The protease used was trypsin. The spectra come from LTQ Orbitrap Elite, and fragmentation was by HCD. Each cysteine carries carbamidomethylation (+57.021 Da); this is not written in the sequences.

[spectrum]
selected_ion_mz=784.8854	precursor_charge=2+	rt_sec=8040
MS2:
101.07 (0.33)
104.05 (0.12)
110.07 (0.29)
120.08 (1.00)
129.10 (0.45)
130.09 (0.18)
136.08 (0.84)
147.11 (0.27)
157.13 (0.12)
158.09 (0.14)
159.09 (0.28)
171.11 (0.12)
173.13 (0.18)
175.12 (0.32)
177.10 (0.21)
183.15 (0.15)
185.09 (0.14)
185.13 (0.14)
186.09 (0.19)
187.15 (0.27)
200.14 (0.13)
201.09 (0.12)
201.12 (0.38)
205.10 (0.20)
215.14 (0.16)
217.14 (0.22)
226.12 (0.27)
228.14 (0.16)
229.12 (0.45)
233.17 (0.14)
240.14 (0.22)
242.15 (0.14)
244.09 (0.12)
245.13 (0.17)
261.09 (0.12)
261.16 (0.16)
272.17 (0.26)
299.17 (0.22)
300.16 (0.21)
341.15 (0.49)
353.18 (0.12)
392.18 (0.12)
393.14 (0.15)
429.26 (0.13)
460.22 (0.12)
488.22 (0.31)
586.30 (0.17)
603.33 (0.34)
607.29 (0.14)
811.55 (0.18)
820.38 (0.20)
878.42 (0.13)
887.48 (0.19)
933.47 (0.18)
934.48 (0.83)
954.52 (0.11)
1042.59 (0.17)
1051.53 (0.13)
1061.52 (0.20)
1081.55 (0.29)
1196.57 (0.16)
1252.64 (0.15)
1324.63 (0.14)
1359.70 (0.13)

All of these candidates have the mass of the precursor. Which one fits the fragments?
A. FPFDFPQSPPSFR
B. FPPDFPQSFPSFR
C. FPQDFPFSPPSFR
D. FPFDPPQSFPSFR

C, that is, FPQDFPFSPPSFR. The b and y ion matches total 4 for A, 3 for B, 8 for C and 3 for D.

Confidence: 0.99
Peaks accounted for:
| m/z | ion |
|---|---|
| 101.07 | imm. Q |
| 120.08 | imm. F |
| 158.09 | y1-NH3 |
| 175.12 | y1 |
| 217.14 | a2 |
| 245.13 | b2 |
| 341.15 | internal PQD |
| 460.22 | a4 |
| 488.22 | b4 |
| 586.30 | y5-NH3 |
| 603.33 | y5 |
| 934.48 | y8 |
| 1081.55 | y9 |
| 1196.57 | y10 |
| 1324.63 | y11 |